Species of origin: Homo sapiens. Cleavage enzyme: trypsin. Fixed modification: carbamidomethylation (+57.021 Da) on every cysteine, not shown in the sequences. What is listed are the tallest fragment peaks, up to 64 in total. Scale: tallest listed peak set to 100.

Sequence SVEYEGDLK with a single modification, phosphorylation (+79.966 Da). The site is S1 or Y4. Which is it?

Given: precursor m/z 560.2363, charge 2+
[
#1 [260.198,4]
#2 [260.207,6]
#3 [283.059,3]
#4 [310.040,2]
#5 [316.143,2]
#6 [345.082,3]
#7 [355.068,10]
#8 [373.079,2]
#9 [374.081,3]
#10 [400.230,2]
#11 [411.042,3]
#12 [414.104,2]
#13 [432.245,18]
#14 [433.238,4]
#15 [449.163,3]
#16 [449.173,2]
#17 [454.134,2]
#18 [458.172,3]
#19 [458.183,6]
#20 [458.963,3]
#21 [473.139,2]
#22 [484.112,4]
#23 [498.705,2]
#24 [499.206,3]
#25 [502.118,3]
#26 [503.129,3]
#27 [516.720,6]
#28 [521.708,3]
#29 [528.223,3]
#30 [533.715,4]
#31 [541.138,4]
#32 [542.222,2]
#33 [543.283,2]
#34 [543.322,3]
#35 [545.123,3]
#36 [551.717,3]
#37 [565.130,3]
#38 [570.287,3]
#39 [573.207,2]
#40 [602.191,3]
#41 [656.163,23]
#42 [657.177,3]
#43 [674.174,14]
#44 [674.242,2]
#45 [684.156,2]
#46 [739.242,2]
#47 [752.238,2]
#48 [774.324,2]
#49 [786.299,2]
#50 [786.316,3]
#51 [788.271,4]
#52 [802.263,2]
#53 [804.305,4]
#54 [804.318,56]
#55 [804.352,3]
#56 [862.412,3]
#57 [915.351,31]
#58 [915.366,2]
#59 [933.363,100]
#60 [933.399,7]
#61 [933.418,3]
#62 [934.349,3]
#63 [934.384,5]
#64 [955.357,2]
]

y8^2 at 516.720, y6 at 804.318 and y7 at 933.363 can be explained by Y4 but not by S1. The modification is assigned to Y4: SVEY(+79.97)EGDLK.

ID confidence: 99%
Annotated peaks: 260.20 = y2 | 355.07 = internal EY(+79.97)-18 | 373.08 = internal EY(+79.97) | 432.25 = y4 | 458.18 = y7-18^2 | 516.72 = y8^2 | 543.28 = y5-18 | 551.72 = parent-17^2 | 786.30 = y6-18 | 804.32 = y6 | 915.35 = y7-18 | 933.36 = y7 | 955.36 = b8-18